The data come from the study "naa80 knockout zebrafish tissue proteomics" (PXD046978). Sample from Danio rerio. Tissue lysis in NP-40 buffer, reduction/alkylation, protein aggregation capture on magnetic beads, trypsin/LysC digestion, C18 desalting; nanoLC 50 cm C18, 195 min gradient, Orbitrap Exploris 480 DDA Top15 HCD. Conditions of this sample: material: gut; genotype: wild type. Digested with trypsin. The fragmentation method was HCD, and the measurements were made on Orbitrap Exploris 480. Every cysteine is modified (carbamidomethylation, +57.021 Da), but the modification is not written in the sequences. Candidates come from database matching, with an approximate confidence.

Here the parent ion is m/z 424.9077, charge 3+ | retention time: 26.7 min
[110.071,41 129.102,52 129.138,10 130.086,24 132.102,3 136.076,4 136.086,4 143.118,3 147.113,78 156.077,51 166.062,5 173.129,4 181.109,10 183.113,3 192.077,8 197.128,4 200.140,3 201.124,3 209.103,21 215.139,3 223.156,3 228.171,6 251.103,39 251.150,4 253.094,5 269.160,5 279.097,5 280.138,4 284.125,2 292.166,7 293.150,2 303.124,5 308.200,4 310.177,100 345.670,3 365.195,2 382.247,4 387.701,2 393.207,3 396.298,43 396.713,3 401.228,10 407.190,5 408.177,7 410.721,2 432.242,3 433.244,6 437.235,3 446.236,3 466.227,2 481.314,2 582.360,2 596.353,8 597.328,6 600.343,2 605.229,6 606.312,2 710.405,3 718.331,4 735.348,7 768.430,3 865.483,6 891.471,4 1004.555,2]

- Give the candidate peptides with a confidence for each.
  AHAKPGETVLIH, confident

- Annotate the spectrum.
  y1 = 156.08, y2 = 269.16, y3 = 382.25, y4 = 481.31, y5 = 582.36, y7 = 768.43, y8 = 865.48, y8²⁺ = 433.24, y11³⁺ = 401.23, b2 = 209.10, b3 = 280.14, b9 = 891.47, b9²⁺ = 446.24, b10 = 1004.56, y2-H2O = 251.15, b8-H2O²⁺ = 387.70, b9-H2O²⁺ = 437.24, a2 = 181.11, int PGE = 284.13, int PGETVL = 597.33, imm H = 110.07